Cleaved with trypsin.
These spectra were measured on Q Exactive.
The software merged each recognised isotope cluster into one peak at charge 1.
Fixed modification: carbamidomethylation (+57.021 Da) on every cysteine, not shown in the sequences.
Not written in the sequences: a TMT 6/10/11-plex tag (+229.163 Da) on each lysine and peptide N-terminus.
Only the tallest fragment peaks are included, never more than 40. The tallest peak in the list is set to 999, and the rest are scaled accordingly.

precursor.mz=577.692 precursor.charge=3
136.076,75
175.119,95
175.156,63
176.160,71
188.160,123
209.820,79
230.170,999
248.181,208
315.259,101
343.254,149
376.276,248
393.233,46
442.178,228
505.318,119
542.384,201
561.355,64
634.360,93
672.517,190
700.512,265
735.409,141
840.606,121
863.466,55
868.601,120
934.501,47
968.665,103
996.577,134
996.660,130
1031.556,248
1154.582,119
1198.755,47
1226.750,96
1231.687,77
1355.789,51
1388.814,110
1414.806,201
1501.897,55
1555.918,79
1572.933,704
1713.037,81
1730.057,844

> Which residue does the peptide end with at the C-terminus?
It is lysine (K).

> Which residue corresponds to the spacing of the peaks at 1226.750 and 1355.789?
Delta = 129.039; match: glutamate (E) (residue mass 129.043).

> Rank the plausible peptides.
LKPAQTEEK
ID confidence: near certain

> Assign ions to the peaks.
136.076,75 [none]
175.119,95 [none]
175.156,63 [none]
176.160,71 [none]
188.160,123 [none]
209.820,79 [none]
230.170,999 [whole tag]
248.181,208 [none]
315.259,101 [a1]
343.254,149 [b1]
376.276,248 [y1]
393.233,46 [none]
442.178,228 [none]
505.318,119 [y2]
542.384,201 [none]
561.355,64 [none]
634.360,93 [y3]
672.517,190 [a2]
700.512,265 [b2]
735.409,141 [y4]
840.606,121 [a4]
863.466,55 [y5]
868.601,120 [b4]
934.501,47 [y6]
968.665,103 [a5]
996.577,134 [none]
996.660,130 [b5]
1031.556,248 [y7]
1154.582,119 [none]
1198.755,47 [a7]
1226.750,96 [b7]
1231.687,77 [none]
1355.789,51 [b8]
1388.814,110 [y8]
1414.806,201 [none]
1501.897,55 [none]
1555.918,79 [none]
1572.933,704 [none]
1713.037,81 [none]
1730.057,844 [none]

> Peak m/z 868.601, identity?
Peak at m/z 868.601, assigned b4: the first 4 residues (LKPA), charge 1+.

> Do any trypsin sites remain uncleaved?
None.

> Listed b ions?
b1, b2, b4, b5, b7 and b8.